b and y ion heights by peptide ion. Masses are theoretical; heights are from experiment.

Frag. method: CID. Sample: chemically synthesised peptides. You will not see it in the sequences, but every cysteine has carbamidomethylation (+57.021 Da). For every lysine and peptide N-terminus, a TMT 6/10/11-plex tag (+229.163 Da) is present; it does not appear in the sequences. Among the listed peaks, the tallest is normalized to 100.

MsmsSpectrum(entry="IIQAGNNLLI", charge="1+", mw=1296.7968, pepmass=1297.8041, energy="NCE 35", mass=[456.338, 584.397, 655.434, 712.456, 826.498, 842.473, 940.541, 955.557, 1053.625, 1166.709], relInt=[5, 14, 12, 6, 11, 2, 31, 2, 70, 100], assignment=["b2", "b3", "b4", "b5", "b6", "y8", "b7", "y9", "b8", "b9"])

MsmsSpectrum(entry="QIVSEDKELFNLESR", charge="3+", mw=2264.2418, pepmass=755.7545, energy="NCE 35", mass=[262.151, 358.229, 391.194, 471.313, 504.278, 570.381, 618.321, 629.874, 657.413, 682.890, 694.395, 740.404, 765.389, 786.456, 804.925, 824.472, 848.441, 878.473, 881.493, 897.975, 901.483, 938.035, 954.517, 1002.556, 1007.516, 1046.072, 1364.774, 1647.936], relInt=[23, 18, 1, 16, 3, 13, 4, 6, 4, 92, 26, 14, 6, 9, 3, 18, 15, 11, 15, 25, 55, 21, 35, 100, 3, 17, 2, 1], assignment=["y2", "b1", "y3", "b2", "y4", "b3", "y5", "b7²⁺", "b4", "y9²⁺", "b8²⁺", "y10²⁺", "y6", "b5", "y11²⁺", "b10²⁺", "y12²⁺", "y7", "b11²⁺", "y13²⁺", "b6", "b12²⁺", "y14²⁺", "b13²⁺", "y8", "b14²⁺", "y9", "b10"])

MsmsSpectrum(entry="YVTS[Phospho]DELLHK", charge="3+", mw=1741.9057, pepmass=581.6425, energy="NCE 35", mass=[188.642, 257.171, 313.713, 370.255, 376.276, 393.234, 434.776, 492.302, 513.335, 575.789, 593.350, 626.419, 675.847, 684.326, 739.503, 760.348, 868.545, 875.375, 1004.418, 1117.502, 1230.586], relInt=[2, 77, 25, 29, 100, 3, 100, 41, 90, 2, 2, 17, 4, 27, 2, 5, 2, 19, 37, 12, 12], assignment=["y1²⁺", "y2²⁺", "y3²⁺", "y4²⁺", "y1", "b1", "y5²⁺", "b2", "y2", "y7²⁺", "b3", "y3", "y9²⁺", "b9²⁺", "y4", "b4", "y5", "b5", "b6", "b7", "b8"])

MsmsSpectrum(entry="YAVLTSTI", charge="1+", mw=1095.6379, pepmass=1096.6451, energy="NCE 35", mass=[393.234, 464.271, 563.339, 676.423, 777.471, 864.503, 965.551], relInt=[13, 32, 56, 61, 53, 26, 100], assignment=["b1", "b2", "b3", "b4", "b5", "b6", "b7"])

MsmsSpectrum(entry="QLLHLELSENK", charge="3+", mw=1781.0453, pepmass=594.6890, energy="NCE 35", mass=[361.232, 376.276, 410.242, 417.774, 471.313, 482.295, 490.319, 531.306, 538.837, 582.353, 584.397, 619.361, 646.874, 703.896, 706.393, 712.919, 721.456, 819.477, 834.540, 948.520, 963.582, 1061.604], relInt=[38, 7, 1, 19, 4, 100, 26, 2, 62, 19, 14, 18, 13, 11, 41, 1, 13, 19, 2, 11, 1, 3], assignment=["b4²⁺", "y1", "y5²⁺", "b5²⁺", "b2", "b6²⁺", "y2", "y7²⁺", "b7²⁺", "b8²⁺", "b3", "y3", "b9²⁺", "b10²⁺", "y4", "y10²⁺", "b4", "y5", "b5", "y6", "b6", "y7"])

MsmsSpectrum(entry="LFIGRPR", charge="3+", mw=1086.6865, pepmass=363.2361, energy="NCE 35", mass=[136.589, 175.119, 214.640, 243.151, 272.172, 299.693, 343.254, 373.227, 408.768, 428.273, 457.295, 485.294, 490.323, 598.378, 603.407, 660.428, 745.447], relInt=[3, 14, 2, 7, 30, 9, 31, 25, 25, 1, 28, 10, 100, 2, 10, 6, 2], assignment=["y2²⁺", "y1", "y3²⁺", "y4²⁺", "y2", "y5²⁺", "b1", "y6²⁺", "b5²⁺", "y3", "b6²⁺", "y4", "b2", "y5", "b3", "b4", "y6"])

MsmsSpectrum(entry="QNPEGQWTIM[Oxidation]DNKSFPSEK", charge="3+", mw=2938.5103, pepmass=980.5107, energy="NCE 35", mass=[376.276, 472.272, 689.403, 697.906, 698.367, 755.389, 828.937, 836.472, 883.447, 923.504, 936.003, 1052.530, 1121.583, 1126.065, 1234.630, 1282.628, 1283.658, 1291.652, 1545.720], relInt=[18, 18, 55, 100, 73, 9, 9, 18, 9, 18, 18, 9, 18, 27, 36, 27, 9, 18, 18], assignment=["y1", "b2", "y4", "y8²⁺", "b4", "b5", "y10²⁺", "y5", "b6", "y6", "y12²⁺", "b14²⁺", "y15²⁺", "b15²⁺", "y17²⁺", "b18²⁺", "b9", "y18²⁺", "b11"])

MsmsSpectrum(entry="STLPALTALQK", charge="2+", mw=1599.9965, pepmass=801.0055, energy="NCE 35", mass=[317.202, 376.276, 418.250, 487.316, 504.334, 531.334, 535.842, 617.418, 628.387, 688.456, 699.424, 789.503, 812.508, 902.587, 913.556, 973.624, 984.593, 1070.677, 1097.677, 1183.761, 1225.735, 1284.809], relInt=[5, 9, 23, 8, 11, 38, 1, 9, 1, 11, 10, 16, 9, 7, 8, 5, 7, 100, 8, 9, 7, 8], assignment=["b1", "y1", "b2", "y7²⁺", "y2", "b3", "y8²⁺", "y3", "b4", "y4", "b5", "y5", "b6", "y6", "b7", "y7", "b8", "y8", "b9", "y9", "b10", "y10"])

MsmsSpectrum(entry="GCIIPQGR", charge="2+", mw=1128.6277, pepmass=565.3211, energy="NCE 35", mass=[175.119, 232.140, 287.192, 422.229, 447.222, 457.252, 560.306, 570.336, 673.390, 683.420, 843.451, 898.502, 955.523], relInt=[3, 2, 4, 3, 23, 35, 2, 5, 100, 9, 7, 10, 8], assignment=["y1", "y2", "b1", "y7²⁺", "b2", "y4", "b3", "y5", "b4", "y6", "y7", "b6", "b7"])

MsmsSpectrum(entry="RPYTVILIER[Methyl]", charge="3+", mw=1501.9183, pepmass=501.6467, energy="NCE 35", mass=[189.135, 193.639, 318.177, 323.697, 329.218, 374.221, 386.271, 423.755, 429.276, 431.261, 480.297, 483.324, 536.839, 544.345, 559.334, 593.381, 657.429, 747.435, 756.498, 846.503, 857.545, 959.588, 1072.672, 1117.662, 1185.756], relInt=[28, 6, 8, 2, 2, 11, 6, 23, 1, 28, 74, 20, 88, 46, 1, 40, 100, 2, 12, 8, 5, 6, 7, 4, 1], assignment=["y1", "b1²⁺", "y2", "b3²⁺", "y5²⁺", "b4²⁺", "b1", "b5²⁺", "y7²⁺", "y3", "b6²⁺", "b2", "b7²⁺", "y4", "y9²⁺", "b8²⁺", "y5", "b4", "y6", "b5", "y7", "b6", "b7", "y9", "b8"])

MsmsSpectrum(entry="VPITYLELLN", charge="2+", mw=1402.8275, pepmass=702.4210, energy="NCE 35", mass=[246.145, 329.239, 359.229, 539.375, 803.486, 916.570, 1045.613, 1075.603, 1158.697], relInt=[17, 17, 83, 33, 33, 33, 100, 17, 83], assignment=["y2", "b1", "y3", "b3", "b5", "b6", "b7", "y9", "b8"])

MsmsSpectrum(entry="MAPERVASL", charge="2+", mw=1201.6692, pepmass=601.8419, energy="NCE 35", mass=[219.134, 361.211, 407.726, 432.248, 457.260, 492.779, 529.301, 536.295, 545.341, 658.343, 771.436, 842.473, 984.550], relInt=[2, 14, 16, 20, 4, 10, 1, 17, 100, 15, 18, 19, 1], assignment=["y2", "b1", "b5²⁺", "b2", "b6²⁺", "b7²⁺", "b3", "b8²⁺", "y5", "b4", "y7", "y8", "b7"])

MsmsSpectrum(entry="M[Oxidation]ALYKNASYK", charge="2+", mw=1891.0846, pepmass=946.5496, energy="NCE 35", mass=[376.276, 377.206, 448.243, 539.339, 541.328, 561.327, 584.858, 626.371, 633.868, 666.390, 677.384, 697.408, 722.932, 724.390, 758.450, 758.915, 811.451, 1081.648, 1168.709, 1195.691, 1266.728, 1331.772, 1353.760, 1444.856, 1515.894, 1516.823], relInt=[48, 6, 12, 35, 9, 28, 25, 86, 4, 47, 10, 35, 7, 21, 77, 3, 100, 48, 83, 22, 25, 64, 11, 23, 60, 70], assignment=["y1", "b1", "b2", "y2", "b5²⁺", "b3", "y6²⁺", "y3", "b7²⁺", "y7²⁺", "b8²⁺", "y4", "y8²⁺", "b4", "y9²⁺", "b9²⁺", "y5", "b5", "y6", "b6", "b7", "y7", "b8", "y8", "y9", "b9"])

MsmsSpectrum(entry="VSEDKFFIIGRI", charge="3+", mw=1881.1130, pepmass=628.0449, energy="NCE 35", mass=[229.658, 509.303, 545.313, 571.393, 582.837, 611.897, 656.371, 660.340, 669.411, 712.913, 769.455, 777.448, 797.966, 865.529], relInt=[20, 20, 10, 60, 30, 100, 40, 90, 20, 80, 40, 50, 20, 20], assignment=["y4²⁺", "b5²⁺", "b3", "y5", "b6²⁺", "y8²⁺", "b7²⁺", "b4", "y9²⁺", "b8²⁺", "b9²⁺", "y11²⁺", "b10²⁺", "y7"])